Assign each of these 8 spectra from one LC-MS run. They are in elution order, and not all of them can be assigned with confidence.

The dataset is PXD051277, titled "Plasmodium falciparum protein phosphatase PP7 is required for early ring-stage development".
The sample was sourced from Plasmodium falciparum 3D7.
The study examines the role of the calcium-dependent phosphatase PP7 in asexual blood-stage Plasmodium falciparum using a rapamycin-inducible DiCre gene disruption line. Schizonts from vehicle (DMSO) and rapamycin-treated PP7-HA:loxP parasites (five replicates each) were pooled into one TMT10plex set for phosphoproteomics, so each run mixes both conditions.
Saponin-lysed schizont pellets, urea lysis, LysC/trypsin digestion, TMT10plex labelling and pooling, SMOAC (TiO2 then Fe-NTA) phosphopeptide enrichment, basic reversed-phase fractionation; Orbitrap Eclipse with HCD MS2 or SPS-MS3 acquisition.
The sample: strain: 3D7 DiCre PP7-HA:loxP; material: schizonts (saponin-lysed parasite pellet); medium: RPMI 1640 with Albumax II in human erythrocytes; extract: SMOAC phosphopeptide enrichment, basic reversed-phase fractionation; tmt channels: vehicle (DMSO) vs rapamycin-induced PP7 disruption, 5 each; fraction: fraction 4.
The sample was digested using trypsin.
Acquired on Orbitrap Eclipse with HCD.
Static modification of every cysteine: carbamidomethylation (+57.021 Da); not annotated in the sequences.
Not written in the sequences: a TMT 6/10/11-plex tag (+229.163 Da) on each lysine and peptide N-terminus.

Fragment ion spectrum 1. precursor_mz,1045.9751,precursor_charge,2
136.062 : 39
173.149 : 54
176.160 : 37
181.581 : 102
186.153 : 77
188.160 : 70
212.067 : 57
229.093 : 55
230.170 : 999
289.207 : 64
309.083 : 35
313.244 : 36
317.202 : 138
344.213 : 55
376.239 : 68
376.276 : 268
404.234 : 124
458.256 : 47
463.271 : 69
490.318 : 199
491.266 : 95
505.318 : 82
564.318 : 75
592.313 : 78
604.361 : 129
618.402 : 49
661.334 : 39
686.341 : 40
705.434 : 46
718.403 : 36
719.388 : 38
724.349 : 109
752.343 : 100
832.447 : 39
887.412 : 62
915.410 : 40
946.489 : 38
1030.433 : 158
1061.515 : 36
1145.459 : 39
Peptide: SSSTCYDN(deam)NNNNNK
Estimated probability: 0.98
Lower-ranked matches: none
Modified residues: deamidation on N8
Formula: C77[13C]8H133N23[15N]2O34S
Precursor mass error: -1.0 ppm
Intensity explained: 77%
Protein: DUF726-domain-containing protein (PF3D7_1205900, Q8I5Y6)
Species: Plasmodium falciparum
Peaks accounted for:
376.276 y1
490.318 y2
604.361 y3
718.403 y4
832.447 y5
946.489 y6
1061.515 y7
317.202 b1
404.234 b2
491.266 b3
592.313 b4
752.343 b5
915.410 b6
1030.433 b7
1145.459 b8
289.207 a1
376.239 a2
463.271 a3
564.318 a4
724.349 a5
887.412 a6
229.093 internal-NN
230.170 tag ion

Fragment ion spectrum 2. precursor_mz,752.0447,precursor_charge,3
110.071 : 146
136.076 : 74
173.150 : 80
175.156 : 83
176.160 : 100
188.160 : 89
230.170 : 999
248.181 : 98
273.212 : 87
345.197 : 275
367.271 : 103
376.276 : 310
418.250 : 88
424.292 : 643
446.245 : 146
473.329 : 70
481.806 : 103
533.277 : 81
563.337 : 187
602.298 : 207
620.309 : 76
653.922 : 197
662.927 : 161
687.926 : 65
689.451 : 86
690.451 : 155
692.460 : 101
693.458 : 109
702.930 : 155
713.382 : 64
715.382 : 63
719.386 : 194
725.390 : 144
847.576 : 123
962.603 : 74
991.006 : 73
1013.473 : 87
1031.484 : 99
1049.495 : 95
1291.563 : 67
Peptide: DTSSISNDY(ph)N(deam)NKK
Estimated probability: 0.90
Lower-ranked matches: none
Modified residues: phosphorylation on Y9 and deamidation on N10
Formula: C84[13C]12H156N20[15N]3O36P
Precursor mass error: -0.5 ppm
Intensity explained: 61%
Protein: Protein CINCH (PF3D7_0407800, Q9U0K8)
Species: Plasmodium falciparum
Peaks accounted for:
376.276 y1
367.271 y2^2+
847.576 y3
424.292 y3^2+
962.603 y4
481.806 y4^2+
345.197 b1
446.245 b2
533.277 b3
620.309 b4
1049.495 b8
602.298 b4-H2O
715.382 b5-H2O
1031.484 b8-H2O
418.250 a2
719.386 precursor-H3PO4^3+
136.076 Imm-Y
230.170 tag ion

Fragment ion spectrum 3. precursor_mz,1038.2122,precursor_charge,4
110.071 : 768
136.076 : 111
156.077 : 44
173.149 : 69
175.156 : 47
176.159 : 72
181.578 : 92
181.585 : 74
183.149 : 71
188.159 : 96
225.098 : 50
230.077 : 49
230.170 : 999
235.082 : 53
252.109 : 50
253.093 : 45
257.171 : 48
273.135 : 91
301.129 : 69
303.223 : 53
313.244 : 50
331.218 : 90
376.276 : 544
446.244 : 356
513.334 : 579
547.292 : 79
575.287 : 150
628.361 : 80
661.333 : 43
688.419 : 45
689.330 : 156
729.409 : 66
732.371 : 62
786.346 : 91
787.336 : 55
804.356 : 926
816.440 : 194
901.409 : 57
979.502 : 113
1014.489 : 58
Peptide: TDENDPINNDNLNNTRNFS(ph)YEENHYSTDHK at M+1
Estimated probability: 0.45
Lower-ranked matches: TDENDPINNDNLNNT(ph)RNFSYEENHYSTDHK at M+1 0.30
Peaks accounted for (top candidate):
376.276 y1
513.334 y2
257.171 y2^2+
628.361 y3
729.409 y4
816.440 y5
979.502 y6
331.218 b1
446.244 b2
575.287 b3
689.330 b4
804.356 b5
901.409 b6
1014.489 b7
786.346 b5-H2O
787.336 b5-NH3
303.223 a1
547.292 a3
661.333 a4
225.098 internal-DH-CO
230.077 internal-ND
252.109 internal-NH
253.093 internal-DH
273.135 internal-HY-CO
301.129 internal-HY
110.071 Imm-H
136.076 Imm-Y
230.170 tag ion

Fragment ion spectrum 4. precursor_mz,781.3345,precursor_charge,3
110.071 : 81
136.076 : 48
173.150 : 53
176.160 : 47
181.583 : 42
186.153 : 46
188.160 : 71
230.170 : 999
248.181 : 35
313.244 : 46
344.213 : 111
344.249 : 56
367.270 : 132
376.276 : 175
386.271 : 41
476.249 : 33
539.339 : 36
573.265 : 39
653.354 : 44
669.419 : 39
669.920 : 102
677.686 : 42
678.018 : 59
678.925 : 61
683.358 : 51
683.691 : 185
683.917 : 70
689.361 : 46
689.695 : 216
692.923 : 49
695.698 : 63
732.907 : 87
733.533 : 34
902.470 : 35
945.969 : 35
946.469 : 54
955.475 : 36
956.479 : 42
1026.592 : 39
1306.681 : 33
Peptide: NCS(ph)NS(ph)S(ph)NNFDKK
Estimated probability: 0.65
Lower-ranked matches: none
Peaks accounted for:
376.276 y1
733.533 y2
367.270 y2^2+
344.213 b1
573.265 b3-H3PO4
476.249 a2
230.170 tag ion

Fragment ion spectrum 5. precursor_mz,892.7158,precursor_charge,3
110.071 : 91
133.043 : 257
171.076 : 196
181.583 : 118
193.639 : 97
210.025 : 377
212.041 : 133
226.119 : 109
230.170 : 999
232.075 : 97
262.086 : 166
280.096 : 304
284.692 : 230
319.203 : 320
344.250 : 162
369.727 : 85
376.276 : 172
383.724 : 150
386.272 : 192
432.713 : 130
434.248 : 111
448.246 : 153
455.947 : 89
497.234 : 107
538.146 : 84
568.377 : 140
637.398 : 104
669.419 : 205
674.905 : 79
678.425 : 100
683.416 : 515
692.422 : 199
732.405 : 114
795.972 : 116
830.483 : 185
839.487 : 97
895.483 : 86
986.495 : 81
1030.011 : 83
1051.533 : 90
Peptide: none found

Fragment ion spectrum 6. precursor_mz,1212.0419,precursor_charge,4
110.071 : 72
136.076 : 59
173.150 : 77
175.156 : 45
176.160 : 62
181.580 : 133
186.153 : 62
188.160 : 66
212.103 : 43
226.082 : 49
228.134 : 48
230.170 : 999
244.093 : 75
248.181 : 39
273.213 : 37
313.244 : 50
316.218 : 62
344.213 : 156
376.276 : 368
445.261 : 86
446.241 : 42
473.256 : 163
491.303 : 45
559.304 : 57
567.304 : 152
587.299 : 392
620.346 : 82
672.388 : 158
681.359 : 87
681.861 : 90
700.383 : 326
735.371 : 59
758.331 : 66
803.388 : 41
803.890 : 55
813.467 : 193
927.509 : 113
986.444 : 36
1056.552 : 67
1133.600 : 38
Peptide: NENLLNENNM(ox)DNINMQEKS(ph)ET(ph)EEDLDLERDEDK at M+1
Estimated probability: 0.50
Lower-ranked matches: NENLLNENNMDNINM(ox)QEKS(ph)ET(ph)EEDLDLERDEDK at M+1 0.40
Protein: protein-serine/threonine phosphatase (PF3D7_1138500, Q8IHY0)
Species: Plasmodium falciparum
Peaks accounted for (top candidate):
376.276 y1
491.303 y2
620.346 y3
735.371 y4
446.241 y5^2+
1133.600 y7
567.304 y7^2+
681.359 y9^2+
803.388 y11^2+
344.213 b1
473.256 b2
587.299 b3
700.383 b4
813.467 b5
927.509 b6
1056.552 b7
316.218 a1
445.261 a2
559.304 a3
672.388 a4
226.082 internal-EN-H2O
228.134 internal-NL
244.093 internal-EN
230.170 tag ion
681.861 y9^2+ isotope
803.890 y11^2+ isotope

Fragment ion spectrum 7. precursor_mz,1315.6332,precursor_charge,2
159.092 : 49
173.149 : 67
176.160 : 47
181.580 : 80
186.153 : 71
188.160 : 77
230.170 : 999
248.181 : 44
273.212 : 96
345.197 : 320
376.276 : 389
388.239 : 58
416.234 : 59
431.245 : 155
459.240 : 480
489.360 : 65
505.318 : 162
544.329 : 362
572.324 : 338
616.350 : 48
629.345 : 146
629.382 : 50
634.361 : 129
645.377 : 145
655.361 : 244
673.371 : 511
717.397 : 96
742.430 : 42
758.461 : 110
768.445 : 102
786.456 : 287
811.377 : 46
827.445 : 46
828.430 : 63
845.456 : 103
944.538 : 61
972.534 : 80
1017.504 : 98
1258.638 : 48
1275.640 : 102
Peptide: GEQTS(ph)DVNTLYNQST(ph)ILK at M+1
Estimated probability: 0.15
Lower-ranked matches: GEQTS(ph)DVNTLYNQS(ph)TILK at M+1 0.15; GEQT(ph)SDVNTLYNQST(ph)ILK at M+1 0.10; GEQT(ph)SDVNTLYNQS(ph)TILK at M+1 0.10
Peaks accounted for (top candidate):
376.276 y1
489.360 y2
1275.640 y8
416.234 b2
1258.638 y8-NH3
388.239 a2
230.170 tag ion

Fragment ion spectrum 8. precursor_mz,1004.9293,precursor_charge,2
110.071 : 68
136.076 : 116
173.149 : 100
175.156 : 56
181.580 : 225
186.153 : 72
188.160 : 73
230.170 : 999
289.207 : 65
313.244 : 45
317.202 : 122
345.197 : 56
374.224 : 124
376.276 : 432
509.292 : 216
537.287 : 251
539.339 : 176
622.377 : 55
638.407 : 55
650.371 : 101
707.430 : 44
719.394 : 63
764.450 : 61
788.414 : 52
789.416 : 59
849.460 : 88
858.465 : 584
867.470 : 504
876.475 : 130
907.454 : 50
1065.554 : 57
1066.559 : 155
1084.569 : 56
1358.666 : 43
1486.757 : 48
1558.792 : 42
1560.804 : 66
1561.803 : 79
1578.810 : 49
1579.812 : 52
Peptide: SGYIS(ph)S(ph)YGS(ph)VYK
Estimated probability: 0.65
Lower-ranked matches: SGYIS(ph)SY(ph)GS(ph)VYK 0.25; SGYISS(ph)Y(ph)GS(ph)VYK 0.05
Protein: Uncharacterized protein (PF3D7_0504800, C0H4C4)
Species: Plasmodium falciparum
Peaks accounted for (top candidate):
376.276 y1
539.339 y2
638.407 y3
317.202 b1
374.224 b2
537.287 b3
650.371 b4
707.430 y4-H3PO4
764.450 y5-H3PO4
719.394 b5-H3PO4
289.207 a1
509.292 a3
622.377 a4
136.076 Imm-Y
230.170 tag ion